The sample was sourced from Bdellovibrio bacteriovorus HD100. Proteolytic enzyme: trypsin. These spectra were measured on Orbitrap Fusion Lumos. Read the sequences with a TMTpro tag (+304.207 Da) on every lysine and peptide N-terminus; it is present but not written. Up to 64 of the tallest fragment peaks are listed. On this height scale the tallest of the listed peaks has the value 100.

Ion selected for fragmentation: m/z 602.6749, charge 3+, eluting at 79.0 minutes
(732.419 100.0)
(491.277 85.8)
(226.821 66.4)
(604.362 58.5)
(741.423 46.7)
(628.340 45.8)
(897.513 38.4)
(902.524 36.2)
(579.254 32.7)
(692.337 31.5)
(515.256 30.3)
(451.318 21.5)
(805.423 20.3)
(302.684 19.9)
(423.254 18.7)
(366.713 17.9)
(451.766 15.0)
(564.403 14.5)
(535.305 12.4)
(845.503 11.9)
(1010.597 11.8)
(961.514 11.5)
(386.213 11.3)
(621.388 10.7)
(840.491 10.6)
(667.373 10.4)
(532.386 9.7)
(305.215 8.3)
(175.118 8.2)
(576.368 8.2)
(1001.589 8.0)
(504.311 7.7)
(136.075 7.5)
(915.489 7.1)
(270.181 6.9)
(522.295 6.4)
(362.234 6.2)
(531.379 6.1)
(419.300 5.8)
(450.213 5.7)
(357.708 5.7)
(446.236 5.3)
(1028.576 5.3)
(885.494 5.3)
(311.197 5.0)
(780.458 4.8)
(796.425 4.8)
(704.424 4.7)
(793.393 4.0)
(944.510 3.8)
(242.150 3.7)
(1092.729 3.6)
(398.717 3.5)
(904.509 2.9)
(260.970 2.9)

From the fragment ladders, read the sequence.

The precursor has m/z 602.6749 and charge 3+, which gives a neutral mass of 1805.003 Da.

y series, reading in from the C-terminus, initial value water plus a proton (19.018):
y1 175.118: +156.100 = R
y3 450.213: +275.095 = perhaps M(+15.99) + Q (order unknown)
y4 579.254: +129.041 = E
y5 692.337: +113.083 = L/I
y6 805.423: +113.086 = L/I
y? 961.514: +156.091 = perhaps R, or G + V (order unknown)
MH+ exceeds the last y ion by 844.50, corresponding to residues left unassigned

b series, read from the N-terminus, beginning at a proton (1.007):
b1 362.234: +361.227 = G with the terminal +304.21
b2 491.277: +129.043 = E
b3 604.362: +113.085 = L/I
b4 732.419: +128.057 = Q
b5 845.503: +113.084 = L/I
b6 902.524: +57.021 = G
b7 1001.589: +99.065 = V

Putting the steps together: GELQLGVLLE<275.095>R. This is not a full sequence. Mass does not tell L from I, so L stands for either.

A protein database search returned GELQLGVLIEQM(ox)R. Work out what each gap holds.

275.095 = QM(ox) (calculated 275.094)
Whole peptide: calculated 1805.004 Da, measured 1805.003.

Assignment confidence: 99%
Marked peaks:
175.118	y1
242.150	internal LQ
270.181	internal LGV
305.215	whole tag
362.234	b1
386.213	y3-CH4SO
450.213	y3
491.277	b2
515.256	y4-CH4SO
576.368	a3
579.254	y4
604.362	b3
628.340	y5-CH4SO
692.337	y5
704.424	a4
732.419	b4
741.423	y6-CH4SO
805.423	y6
840.491	y7-CH4SO
845.503	b5
885.494	b6-NH3
897.513	y8-CH4SO
902.524	b6
961.514	y8
1001.589	b7
1010.597	y9-CH4SO